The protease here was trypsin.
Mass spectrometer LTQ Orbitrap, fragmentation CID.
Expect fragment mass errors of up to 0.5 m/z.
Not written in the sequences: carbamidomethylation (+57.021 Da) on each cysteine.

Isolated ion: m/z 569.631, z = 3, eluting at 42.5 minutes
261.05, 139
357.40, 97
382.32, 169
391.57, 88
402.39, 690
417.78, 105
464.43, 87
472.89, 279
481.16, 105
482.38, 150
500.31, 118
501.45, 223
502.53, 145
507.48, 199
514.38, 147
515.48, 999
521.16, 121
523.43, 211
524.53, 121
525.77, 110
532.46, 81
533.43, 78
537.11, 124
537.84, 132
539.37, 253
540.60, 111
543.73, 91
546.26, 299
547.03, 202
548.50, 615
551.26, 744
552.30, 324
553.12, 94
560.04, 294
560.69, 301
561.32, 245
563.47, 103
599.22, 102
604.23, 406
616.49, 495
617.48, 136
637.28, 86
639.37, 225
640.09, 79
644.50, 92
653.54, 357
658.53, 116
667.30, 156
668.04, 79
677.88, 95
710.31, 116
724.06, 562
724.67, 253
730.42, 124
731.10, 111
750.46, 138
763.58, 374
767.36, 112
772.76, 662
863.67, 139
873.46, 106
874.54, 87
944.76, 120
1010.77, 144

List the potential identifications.
YPIKLEEAM(ox)DVLNR
ID confidence: almost certain, 99%
Close rivals: none found

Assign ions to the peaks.
515.48 y13 3+
402.39 y3
772.76 y13 2+
724.06 y12 2+
616.49 y5
604.23 b10 2+
763.58 y6
653.54 b11 2+
472.89 b8 2+
501.45 y4
482.38 y8 2+
261.05 b2
617.48 y5 isotope
944.76 b8
710.31 b12 2+
767.36 b13 2+
873.46 b7
417.78 y7 2+